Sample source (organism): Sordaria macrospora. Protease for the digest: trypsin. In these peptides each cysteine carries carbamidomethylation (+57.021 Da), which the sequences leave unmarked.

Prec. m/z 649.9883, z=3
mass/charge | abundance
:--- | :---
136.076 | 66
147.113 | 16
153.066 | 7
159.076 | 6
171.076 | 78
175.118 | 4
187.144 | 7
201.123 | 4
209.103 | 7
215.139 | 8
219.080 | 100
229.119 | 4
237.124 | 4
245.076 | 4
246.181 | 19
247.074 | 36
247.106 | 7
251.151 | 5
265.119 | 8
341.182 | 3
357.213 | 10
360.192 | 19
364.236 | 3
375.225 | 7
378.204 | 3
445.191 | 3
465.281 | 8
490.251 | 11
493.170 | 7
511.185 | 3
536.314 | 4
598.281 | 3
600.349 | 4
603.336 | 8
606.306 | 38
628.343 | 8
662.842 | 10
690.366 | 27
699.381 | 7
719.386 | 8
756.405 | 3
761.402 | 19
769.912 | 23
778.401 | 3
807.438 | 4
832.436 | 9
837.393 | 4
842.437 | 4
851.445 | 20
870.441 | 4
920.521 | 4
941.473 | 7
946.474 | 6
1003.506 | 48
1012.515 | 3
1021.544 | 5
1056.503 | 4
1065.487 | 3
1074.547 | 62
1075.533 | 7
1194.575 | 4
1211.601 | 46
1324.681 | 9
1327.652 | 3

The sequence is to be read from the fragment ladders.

Taking the precursor at m/z 649.9883 with its charge of 3+, we get a neutral mass of 1946.943 Da.

y ladder, read from the C-terminal end, beginning with water plus a proton (19.018):
y1 147.113: +128.095 = K
y2 246.181: +99.068 = V
y3 375.225: +129.044 = E
y4 490.251: +115.026 = D
y5 603.336: +113.085 = L/I
y6 690.366: +87.030 = S
y7 761.402: +71.036 = A
y8 832.436: +71.034 = A
y9 946.474: +114.038 = N
y10 1003.506: +57.032 = G
y11 1074.547: +71.041 = A
y12 1211.601: +137.054 = H
y13 1324.681: +113.080 = L/I
Between the last y ion and the whole peptide (MH+): 623.27 = an unresolved gap

Here is the b series, read from the N-terminus and starting from a proton (1.007):
b2 247.074: +246.067 = a mass that would fit D + M
b4 511.185: +264.111 = a mass that would fit T + Y

From b 511.185, y 1324.681 and the neutral mass: 113.09 = L/I

Reading, N- to C-terminus: (246.067 Da)(264.111 Da)LLHAGNAASLDEVK (unresolved stretches are given as masses). Each L may be isoleucine.

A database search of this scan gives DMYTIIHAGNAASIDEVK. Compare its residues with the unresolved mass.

The gap of 246.067 is DM, calculated 246.067.
The gap of 264.111 is YT, calculated 264.111.
Calculated mass 1946.941 Da; observed 1946.943 Da.

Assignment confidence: high, 99%
Assignments: y1 +K 147.113, y2 +V 246.181, y3 +E 375.225, y4 +D 490.251, y5 +I 603.336, y6 +S 690.366, y7 +A 761.402, y8 +A 832.436, y9 +N 946.474, y10 +G 1003.506, y11 +A 1074.547, y12 +H 1211.601, y12 2+ 606.306, y13 +I 1324.681, y13 2+ 662.842, y14 2+ +I 719.386, y15 2+ +T 769.912, y16 2+ +Y 851.445, b2 +DM 247.074, b4 +YT 511.185, y3-H2O 357.213, y12-NH3 1194.575, y16-H2O 2+ 842.437, b4-H2O 493.170, a2 219.080, int(AS) 159.076, int(TI-CO) 187.144, int(SI) 201.123, int(HA) 209.103, int(TI) 215.139, int(ID) 229.119, int(YT-CO) 237.124, int(DE) 245.076, int(YT-H2O) 247.106, int(IH) 251.151, int(YT) 265.119, int(YTI-H2O) 360.192, int(IIH) 364.236, int(YTI) 378.204, int(SIDE) 445.191, int(TIIH) 465.281, imm. Y 136.076